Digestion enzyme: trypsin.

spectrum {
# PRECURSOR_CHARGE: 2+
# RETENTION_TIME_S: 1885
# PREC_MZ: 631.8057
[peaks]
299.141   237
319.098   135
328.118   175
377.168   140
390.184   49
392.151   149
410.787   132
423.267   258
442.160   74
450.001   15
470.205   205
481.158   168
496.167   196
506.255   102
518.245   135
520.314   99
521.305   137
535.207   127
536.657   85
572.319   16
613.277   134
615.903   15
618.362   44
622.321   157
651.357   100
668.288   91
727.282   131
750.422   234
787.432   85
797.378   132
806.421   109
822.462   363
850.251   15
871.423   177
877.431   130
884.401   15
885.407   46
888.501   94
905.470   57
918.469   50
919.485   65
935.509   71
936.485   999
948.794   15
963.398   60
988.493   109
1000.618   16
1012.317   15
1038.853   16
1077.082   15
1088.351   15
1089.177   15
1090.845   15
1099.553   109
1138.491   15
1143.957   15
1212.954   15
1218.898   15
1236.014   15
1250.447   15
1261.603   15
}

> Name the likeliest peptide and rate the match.
- YYDAVMPYLK 0.99

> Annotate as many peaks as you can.
423.27 → y3
520.31 → y4
651.36 → y5
750.42 → y6
936.49 → y8
1099.55 → y9
442.16 → b3
918.47 → y8-H2O
299.14 → a2

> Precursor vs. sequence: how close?
Calculated m/z: 631.8099; error: -6.7 ppm.

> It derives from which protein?
Importin-5 (LOC104238646, A0A1U7XKF3, Nicotiana sylvestris), residues 541 to 550; number of other genes with the same peptide: 5.

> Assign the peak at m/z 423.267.
The peak at m/z 423.267 belongs to y3, i.e. the last 3 residues (YLK), charge 1+.